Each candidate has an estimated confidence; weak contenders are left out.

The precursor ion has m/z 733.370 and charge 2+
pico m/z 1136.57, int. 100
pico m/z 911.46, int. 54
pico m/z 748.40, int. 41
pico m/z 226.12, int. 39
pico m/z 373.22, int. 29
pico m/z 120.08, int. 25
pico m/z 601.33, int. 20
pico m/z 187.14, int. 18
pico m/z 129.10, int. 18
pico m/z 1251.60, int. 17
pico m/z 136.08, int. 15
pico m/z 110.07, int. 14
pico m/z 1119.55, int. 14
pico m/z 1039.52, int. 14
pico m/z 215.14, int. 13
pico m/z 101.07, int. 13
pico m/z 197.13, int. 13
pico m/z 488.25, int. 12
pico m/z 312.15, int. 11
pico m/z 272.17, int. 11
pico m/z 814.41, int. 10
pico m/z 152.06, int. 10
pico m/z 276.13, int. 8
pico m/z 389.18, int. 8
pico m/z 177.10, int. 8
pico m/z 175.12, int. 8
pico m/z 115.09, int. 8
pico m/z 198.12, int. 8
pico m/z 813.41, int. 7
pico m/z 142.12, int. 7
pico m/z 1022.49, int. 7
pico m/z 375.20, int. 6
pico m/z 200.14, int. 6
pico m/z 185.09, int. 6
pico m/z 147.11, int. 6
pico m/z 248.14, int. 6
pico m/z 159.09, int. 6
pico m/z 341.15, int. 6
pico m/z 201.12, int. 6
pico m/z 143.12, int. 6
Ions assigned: y1+ = 175.12, y2+ = 272.17, y3+ = 373.22, y4+ = 488.25, y5+ = 601.33, y6+ = 748.40, y7+ = 911.46, y8+ = 1039.52, y9+ = 1136.57, y10+ = 1251.60, b2+ = 215.14, y8-NH3+ = 1022.49, y9-NH3+ = 1119.55, b2-H2O+ = 197.13, b3-H2O+ = 312.15, a2+ = 187.14, int PQ-CO = 198.12, int PQ = 226.12, int DPQ = 341.15, int PQY = 389.18, imm(Q) = 101.07, imm(F) = 120.08, imm(Y) = 136.08
Peptide call: ITDPQYFLDTPR (prob. 0.99)
Modifications: none | Formula: C67H100N16O21 | Theoretical neutral mass: 1464.7249 Da | Bond coverage: 10 of 11 | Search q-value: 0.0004 | Source protein: Putative hydroxypyruvate isomerase (Hyi, Q8R1F5) | Protein's organism: Mus musculus

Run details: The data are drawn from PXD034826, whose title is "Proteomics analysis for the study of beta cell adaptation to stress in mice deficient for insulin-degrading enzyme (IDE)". This one is from Mus musculus. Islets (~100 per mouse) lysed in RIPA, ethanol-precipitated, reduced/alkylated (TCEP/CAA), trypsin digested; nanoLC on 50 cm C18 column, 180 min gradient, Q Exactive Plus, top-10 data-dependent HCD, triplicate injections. Proteins were cut into peptides with trypsin. The peak lists were processed by MaxQuant, which moves fragments of known charge to their 1+ m/z.